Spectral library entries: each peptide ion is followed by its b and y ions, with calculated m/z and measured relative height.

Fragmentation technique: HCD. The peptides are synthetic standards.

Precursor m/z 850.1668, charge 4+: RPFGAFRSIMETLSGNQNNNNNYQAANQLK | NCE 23
147.113:278 y1
260.197:355 y2
388.255:224 y3
468.251:128 y8²⁺
502.298:617 y4
573.336:694 y5
582.294:137 y10²⁺
582.311:137 b10²⁺
588.966:122 b16³⁺
631.653:107 b17³⁺
639.315:119 y11²⁺
644.373:1000 y6
646.832:258 b11²⁺
669.667:124 b18³⁺
696.337:119 y12²⁺
697.356:250 b12²⁺
707.681:325 b19³⁺
745.696:273 b20³⁺
753.358:150 y13²⁺
753.898:794 b13²⁺
772.431:880 y7
783.710:169 b21³⁺
797.414:674 b14²⁺
817.388:223 y14²⁺
821.724:454 b22³⁺
825.925:349 b15²⁺
876.079:618 b23³⁺
882.946:521 b16²⁺
935.495:517 y8
942.444:264 b25³⁺
946.975:726 b17²⁺
1003.997:367 b18²⁺
1049.537:367 y9
1061.018:246 b19²⁺
1118.023:213 y20²⁺
1118.040:213 b20²⁺
1163.580:179 y10
1175.061:137 b21²⁺
1232.083:168 b22²⁺
1277.623:211 y11

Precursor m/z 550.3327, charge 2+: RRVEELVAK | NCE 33
147.113:1000 y1
218.150:433 y2
317.218:323 y3
335.685:460 b5²⁺
392.227:415 b6²⁺
441.761:810 b7²⁺
477.280:571 b8²⁺
541.320:644 b4
783.447:562 b6

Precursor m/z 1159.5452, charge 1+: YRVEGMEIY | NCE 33
182.081:26 y1
295.165:27 y2
320.172:214 b2
419.240:62 b3
548.283:733 b4
605.304:67 b5
736.345:93 b6
741.312:20 y6
840.381:22 y7
865.387:824 b7
978.471:239 b8
996.482:1000 y8

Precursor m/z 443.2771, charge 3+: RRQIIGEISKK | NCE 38
147.113:408 y1
157.108:33 b2²⁺
221.138:44 b3²⁺
275.208:79 y2
277.680:36 b4²⁺
313.210:34 b2
362.240:49 y3
362.732:80 b6²⁺
427.254:1000 b7²⁺
483.796:89 b8²⁺
527.312:115 b9²⁺
591.359:205 b10²⁺
661.388:44 y6
724.458:43 b6
853.500:118 b7
966.584:23 b8

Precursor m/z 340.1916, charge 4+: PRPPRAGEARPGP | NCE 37
116.071:929 y1
127.584:36 b2²⁺
173.092:650 y2
202.127:11 b5³⁺
224.637:6 b4²⁺
254.161:1000 b2
270.145:322 y3
302.688:205 b5²⁺
338.206:17 b6²⁺
351.214:109 b3
363.541:414 b10³⁺
366.717:128 b7²⁺
395.892:110 b11³⁺
414.899:99 b12³⁺
420.902:86 y12³⁺
426.246:129 y4
431.238:543 b8²⁺
455.746:98 y9²⁺
466.757:367 b9²⁺
497.283:178 y5
504.273:392 y10²⁺
544.807:35 b10²⁺
552.799:125 y11²⁺
593.334:43 b11²⁺
626.326:21 y6
683.347:36 y7
754.384:89 y8
932.506:27 b9

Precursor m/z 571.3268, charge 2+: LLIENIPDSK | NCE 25
147.113:16 y1
227.175:782 b2
234.145:150 y2
340.259:105 b3
349.172:21 y3
401.701:7 y7²⁺
446.225:559 y4
458.243:301 y8²⁺
469.302:46 b4
514.785:66 y9²⁺
559.309:79 y5
583.345:78 b5
673.352:278 y6
696.429:94 b6
793.482:4 b7
802.394:552 y7
908.509:13 b8
915.478:1000 y8
995.541:4 b9
1028.562:86 y9

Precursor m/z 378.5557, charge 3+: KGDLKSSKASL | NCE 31
132.102:596 y1
186.124:106 b2
219.134:342 y2
301.151:796 b3
360.716:189 y7²⁺
414.235:410 b4
417.258:238 y8²⁺
418.266:270 y4
503.282:142 y10²⁺
505.298:209 y5
592.330:1000 y6
716.394:183 b7
720.425:261 y7

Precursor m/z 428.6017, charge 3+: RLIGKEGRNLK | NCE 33
147.113:1000 y1
260.197:224 y2
270.192:283 b2
294.185:442 y5²⁺
383.277:469 b3
440.298:763 b4
507.806:230 y9²⁺
512.804:883 b9²⁺
568.393:364 b5
587.362:894 y5
716.405:957 y6

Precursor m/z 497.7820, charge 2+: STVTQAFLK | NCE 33
147.113:214 y1
189.087:542 b2
260.197:214 y2
288.155:23 b3
303.684:5 y5²⁺
354.208:30 y6²⁺
389.203:30 b4
403.742:15 y7²⁺
407.265:279 y3
478.302:315 y4
606.361:230 y5
707.409:1000 y6
806.477:540 y7
907.525:22 y8

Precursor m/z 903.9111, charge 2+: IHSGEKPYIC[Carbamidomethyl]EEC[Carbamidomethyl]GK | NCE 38
147.113:67 y1
204.134:222 y2
251.150:1000 b2
338.182:159 b3
364.165:468 y3
493.208:179 y4
622.250:125 y5
782.281:310 y6
895.365:128 y7
1025.542:143 b9
1155.481:622 y9
1556.672:172 y13

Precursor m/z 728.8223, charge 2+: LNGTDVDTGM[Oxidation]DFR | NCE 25
175.119:57 y1
228.134:341 b2
285.156:119 b3
322.187:314 y2
386.203:80 b4
437.214:70 y3
478.711:11 y8²⁺
501.230:139 b5
584.250:64 y4
586.748:21 y10²⁺
600.299:95 b6
615.259:129 y11²⁺
641.271:271 y5
672.280:172 y12²⁺
715.326:80 b7
742.319:395 y6
816.373:26 b8
857.346:1000 y7
956.414:360 y8
1071.441:442 y9
1135.457:56 b11
1172.489:116 y10
1229.510:429 y11
1343.553:33 y12